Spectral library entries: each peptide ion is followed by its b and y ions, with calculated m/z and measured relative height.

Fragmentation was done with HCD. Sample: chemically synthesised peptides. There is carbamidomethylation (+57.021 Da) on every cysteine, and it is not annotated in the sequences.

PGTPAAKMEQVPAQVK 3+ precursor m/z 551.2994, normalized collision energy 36
```text
1228.672 : 4 = y11
1157.635 : 5 = y10
1110.561 : 2 = b11
1029.540 : 21 = y9
1011.493 : 4 = b10
898.499 : 14 = y8
883.434 : 2 = b9
769.457 : 7 = y7
698.884 : 20 = y13^2
650.358 : 4 = y12^2
641.398 : 13 = y6
623.351 : 4 = b7
614.840 : 6 = y11^2
579.321 : 2 = y10^2
555.784 : 1 = b11^2
542.330 : 100 = y5
495.256 : 6 = b6
445.277 : 7 = y4
424.219 : 1 = b5
374.240 : 6 = y3
271.668 : 12 = y5^2
256.129 : 35 = b3
246.181 : 14 = y2
155.081 : 64 = b2
147.113 : 16 = y1
```

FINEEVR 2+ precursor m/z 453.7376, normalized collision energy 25
```text
759.400 : 10 = y6
646.315 : 100 = y5
633.288 : 1 = b5
532.273 : 9 = y4
403.230 : 4 = y3
380.203 : 2 = y6^2
375.203 : 2 = b3
323.661 : 1 = y5^2
274.187 : 5 = y2
261.160 : 13 = b2
175.119 : 2 = y1
```

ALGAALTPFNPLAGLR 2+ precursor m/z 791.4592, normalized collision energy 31
```text
1397.790 : 4 = y14
1269.731 : 10 = y12
1198.694 : 19 = y11
1085.610 : 42 = y10
984.562 : 100 = y9
887.510 : 4 = y8
740.441 : 4 = y7
626.398 : 12 = y6
598.356 : 2 = b7
497.308 : 3 = b6
492.785 : 2 = y9^2
384.224 : 19 = b5
345.224 : 4 = y3
313.187 : 16 = b4
242.150 : 18 = b3
185.128 : 6 = b2
175.119 : 5 = y1
```

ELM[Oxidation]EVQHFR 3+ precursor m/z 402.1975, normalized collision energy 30
```text
815.416 : 16 = y6
686.373 : 39 = y5
587.305 : 82 = y4
481.729 : 34 = y7^2
459.246 : 100 = y3
408.212 : 21 = y6^2
343.690 : 32 = y5^2
322.187 : 87 = y2
294.156 : 18 = y4^2
243.134 : 2 = b2
230.127 : 28 = y3^2
175.119 : 46 = y1
```

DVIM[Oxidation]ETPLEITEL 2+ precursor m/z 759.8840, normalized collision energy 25
```text
1258.624 : 13 = b11
1191.581 : 5 = y10
1157.576 : 50 = b10
1044.492 : 100 = b9
915.449 : 25 = b8
814.456 : 34 = y7
802.365 : 3 = b7
705.312 : 83 = b6
604.319 : 5 = y5
604.265 : 30 = b5
475.276 : 10 = y4
475.222 : 23 = b4
362.192 : 43 = y3
328.187 : 19 = b3
261.145 : 27 = y2
215.103 : 19 = b2
132.102 : 4 = y1
```